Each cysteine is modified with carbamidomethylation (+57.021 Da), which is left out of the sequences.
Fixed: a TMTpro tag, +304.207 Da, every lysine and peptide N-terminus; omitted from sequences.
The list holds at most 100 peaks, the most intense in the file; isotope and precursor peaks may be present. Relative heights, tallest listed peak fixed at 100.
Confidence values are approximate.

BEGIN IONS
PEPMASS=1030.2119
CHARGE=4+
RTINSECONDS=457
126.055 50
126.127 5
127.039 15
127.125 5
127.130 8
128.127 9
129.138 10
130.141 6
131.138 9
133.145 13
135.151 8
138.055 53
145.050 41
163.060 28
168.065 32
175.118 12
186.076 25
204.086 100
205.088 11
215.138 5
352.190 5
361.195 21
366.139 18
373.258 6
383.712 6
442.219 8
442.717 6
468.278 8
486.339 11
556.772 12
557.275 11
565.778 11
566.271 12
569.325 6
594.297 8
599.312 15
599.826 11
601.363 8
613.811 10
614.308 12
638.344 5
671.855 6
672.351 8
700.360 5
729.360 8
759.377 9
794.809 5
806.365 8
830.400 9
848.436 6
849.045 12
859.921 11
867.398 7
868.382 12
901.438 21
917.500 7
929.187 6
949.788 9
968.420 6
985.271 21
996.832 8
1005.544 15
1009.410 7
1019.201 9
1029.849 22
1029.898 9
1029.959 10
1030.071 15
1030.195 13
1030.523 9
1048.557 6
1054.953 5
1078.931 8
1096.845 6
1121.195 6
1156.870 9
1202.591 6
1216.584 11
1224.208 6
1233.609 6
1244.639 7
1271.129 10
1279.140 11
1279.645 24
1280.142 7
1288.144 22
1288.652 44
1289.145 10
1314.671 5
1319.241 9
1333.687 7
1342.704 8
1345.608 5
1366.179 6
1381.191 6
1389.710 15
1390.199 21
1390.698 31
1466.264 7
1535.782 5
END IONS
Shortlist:
#1 YTCTAQTIVDN(HexNAc2Hex7)SSASADLVVR with an M+2 precursor (90%)
Elemental formula: C160[13C]7H276N30[15N]2O84S
Cleavages seen: 11 of 20
Neutral mass: 4116.818 Da (M+2 peak)
Annotated peaks: tag reporter (126.127); tag reporter (127.125); tag reporter (127.130); tag reporter (128.127); tag reporter (129.138); tag reporter (130.141); tag reporter (131.138); tag reporter (133.145); tag reporter (135.151); HexNAc fragment oxonium (138.055); HexNAc-2H2O oxonium (168.065); y1 (175.118); HexNAc-H2O oxonium (186.076); HexNAc oxonium (204.086); HexNAc oxonium+i (205.088); HexHexNAc oxonium (366.139); y3 (373.258); b1 (468.278); y4 (486.339); b2 (569.325); y5 (601.363); b3 (729.360); b4 (830.400); b5 (901.438); y9 (917.500); y12-NH3 (1216.584); y12 (1233.609); Y0²⁺ (1288.144); Y0²⁺+i (1288.652); Y0²⁺+2i (1289.145); y13-H2O (1314.671); b9 (1342.704); Y1²⁺ (1389.710)

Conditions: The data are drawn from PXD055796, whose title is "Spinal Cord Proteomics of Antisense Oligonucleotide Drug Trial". The material is from Homo sapiens. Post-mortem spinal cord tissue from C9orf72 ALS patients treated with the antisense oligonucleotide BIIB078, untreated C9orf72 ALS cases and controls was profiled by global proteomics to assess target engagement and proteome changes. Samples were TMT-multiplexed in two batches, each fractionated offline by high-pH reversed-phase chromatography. Conditions of this sample: run type: fraction series; material: spinal cord tissue; extract: high-pH reversed-phase peptide fraction; fraction: 60. Proteolytic enzyme: trypsin. Fragmentation was carried out by HCD, with Orbitrap Astral as the instrument.